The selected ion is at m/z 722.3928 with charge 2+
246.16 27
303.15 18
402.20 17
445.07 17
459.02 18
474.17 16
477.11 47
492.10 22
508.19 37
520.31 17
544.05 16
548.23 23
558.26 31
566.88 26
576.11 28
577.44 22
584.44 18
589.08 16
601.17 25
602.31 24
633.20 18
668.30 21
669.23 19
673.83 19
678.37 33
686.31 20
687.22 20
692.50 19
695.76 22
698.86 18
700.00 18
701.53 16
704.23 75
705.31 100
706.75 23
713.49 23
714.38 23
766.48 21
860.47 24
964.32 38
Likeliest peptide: IEEVITSQAAVQR
Match probability: 0.90
Modified residues: none
Share of listed intensity explained: 10%
Bond coverage: 3 of 12
Annotation: {"303.15": "y2+", "402.20": "y3+", "584.44": "b5+", "713.49": "prec-H2O++", "860.47": "y8+"}

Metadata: The proteins underwent trypsin digestion. The fragments were produced by CID. Fragment m/z values are accurate only to about 0.5.